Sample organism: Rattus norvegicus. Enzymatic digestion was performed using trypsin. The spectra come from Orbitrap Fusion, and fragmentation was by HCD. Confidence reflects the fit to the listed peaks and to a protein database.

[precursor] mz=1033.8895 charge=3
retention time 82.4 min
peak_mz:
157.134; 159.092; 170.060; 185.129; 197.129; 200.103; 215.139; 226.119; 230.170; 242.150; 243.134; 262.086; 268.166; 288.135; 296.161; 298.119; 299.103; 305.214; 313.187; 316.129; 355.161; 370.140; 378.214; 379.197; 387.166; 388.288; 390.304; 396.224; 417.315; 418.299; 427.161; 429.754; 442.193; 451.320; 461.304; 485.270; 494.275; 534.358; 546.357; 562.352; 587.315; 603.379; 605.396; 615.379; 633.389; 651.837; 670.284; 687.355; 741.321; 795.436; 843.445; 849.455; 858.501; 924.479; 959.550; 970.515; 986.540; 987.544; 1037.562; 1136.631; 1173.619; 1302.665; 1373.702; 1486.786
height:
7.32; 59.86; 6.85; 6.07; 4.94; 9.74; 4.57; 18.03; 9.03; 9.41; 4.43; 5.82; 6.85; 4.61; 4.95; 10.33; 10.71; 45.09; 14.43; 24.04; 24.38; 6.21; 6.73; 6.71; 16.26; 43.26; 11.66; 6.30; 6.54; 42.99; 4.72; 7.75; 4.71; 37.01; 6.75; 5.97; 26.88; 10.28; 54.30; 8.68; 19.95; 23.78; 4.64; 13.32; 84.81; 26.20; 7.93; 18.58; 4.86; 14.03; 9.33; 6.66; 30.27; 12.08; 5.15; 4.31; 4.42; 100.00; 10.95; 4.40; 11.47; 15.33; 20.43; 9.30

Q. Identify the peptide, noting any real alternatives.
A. (tmtpro)-IQSPQEWEAIQALTVLETC(cam)M(ox)K(tmtpro)
Chance of being right: 99%
Alternative assignments: -

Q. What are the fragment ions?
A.
451.320  y1
418.299  b1
546.357  b2
633.389  b3
858.501  b5
987.544  b6
1173.619  b7
1302.665  b8
1373.702  b9
1486.786  b10
534.358  y2-CH4SO
795.436  y4-CH4SO
924.479  y5-CH4SO
1037.562  y6-CH4SO
1136.631  y7-CH4SO
615.379  b3-H2O
970.515  b6-NH3
390.304  a1
605.396  a3
959.550  a6
157.134  internal AI-CO
185.129  internal AI
197.129  internal LT-H2O
200.103  internal QA
215.139  internal LT
226.119  internal PQ
242.150  internal IQ
243.134  internal LE
262.086  internal TC(cam)
288.135  internal EW-CO
298.119  internal EW-H2O
313.187  internal AIQ
316.129  internal EW
355.161  internal PQE
387.166  internal WEA
442.193  internal SPQE
670.284  internal PQEWE
741.321  internal PQEWEA
159.092  imm(W)
305.214  whole tag